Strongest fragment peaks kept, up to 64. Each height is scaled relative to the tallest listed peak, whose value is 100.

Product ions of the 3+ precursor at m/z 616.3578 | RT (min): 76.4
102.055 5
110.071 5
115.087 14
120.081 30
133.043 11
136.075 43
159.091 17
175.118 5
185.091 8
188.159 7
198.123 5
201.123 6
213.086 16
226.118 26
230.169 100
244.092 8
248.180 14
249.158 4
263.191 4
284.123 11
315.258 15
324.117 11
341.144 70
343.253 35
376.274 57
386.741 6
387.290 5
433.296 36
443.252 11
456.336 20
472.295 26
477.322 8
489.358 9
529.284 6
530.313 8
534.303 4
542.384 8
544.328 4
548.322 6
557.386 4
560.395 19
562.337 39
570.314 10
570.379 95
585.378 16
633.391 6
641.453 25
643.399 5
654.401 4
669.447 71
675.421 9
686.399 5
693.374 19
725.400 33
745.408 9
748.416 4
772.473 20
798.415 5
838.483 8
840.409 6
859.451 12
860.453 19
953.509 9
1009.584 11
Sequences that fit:
1. [TMT6plex]-ILNVPQDLYE[Carbamidomethyl]K[TMT6plex] (90%)
Mods: a TMT 6/10/11-plex tag on the N-terminus, carbamidomethylation on E10 and a TMT 6/10/11-plex tag on K11
Formula: C79[13C]8H141N17[15N]2O24
Theoretical neutral mass: 1846.0606 Da
Precursor error: -4.9 ppm
Bonds covered: 9 of 10
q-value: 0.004
Taxon: Mus musculus
Precursor neutral mass: 1846.052 Da
Labelled peaks: [(376.274, "y1"), (562.337, "y2"), (725.400, "y3"), (838.483, "y4"), (953.509, "y5"), (343.253, "b1"), (456.336, "b2"), (570.379, "b3"), (669.447, "b4"), (1009.584, "b7"), (544.328, "y2-H2O"), (315.258, "a1"), (542.384, "a3"), (641.453, "a4"), (341.144, "internal PQD"), (136.075, "imm(Y)"), (230.169, "whole tag")]

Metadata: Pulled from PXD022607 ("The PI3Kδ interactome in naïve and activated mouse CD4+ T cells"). Species of origin: Mus musculus. Sample details: material: CD4+ T cell blasts; extract: streptavidin affinity purification; mixed: p110δ-AviTag vs control pull-down, unstimulated vs TCR-stimulated. enzyme=trypsin. Mass spectrometer Q Exactive Plus, fragmentation HCD.